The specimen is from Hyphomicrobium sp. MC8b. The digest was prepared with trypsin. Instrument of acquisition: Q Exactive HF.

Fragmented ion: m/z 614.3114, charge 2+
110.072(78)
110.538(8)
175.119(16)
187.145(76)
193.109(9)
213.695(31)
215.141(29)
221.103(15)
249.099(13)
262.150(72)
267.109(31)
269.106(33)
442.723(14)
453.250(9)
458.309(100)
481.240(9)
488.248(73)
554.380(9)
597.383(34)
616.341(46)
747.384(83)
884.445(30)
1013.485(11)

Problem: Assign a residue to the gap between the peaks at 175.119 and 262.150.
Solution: The step is 87.031; serine (S) has residue mass 87.032 and matches it.

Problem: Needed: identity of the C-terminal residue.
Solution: Arginine, written R.

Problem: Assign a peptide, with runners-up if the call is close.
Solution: TLEHMKPESR [99%]

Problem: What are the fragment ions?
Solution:
| m/z | ion |
|---|---|
| 175.119 | y1 |
| 262.150 | y2 |
| 488.248 | y4 |
| 616.341 | y5 |
| 747.384 | y6 |
| 884.445 | y7 |
| 442.723 | y7++ |
| 1013.485 | y8 |
| 215.141 | b2 |
| 481.240 | b4 |
| 187.145 | a2 |
| 249.099 | int EH-H2O |
| 267.109 | int EH |
| 269.106 | int HM |
| 110.072 | imm H |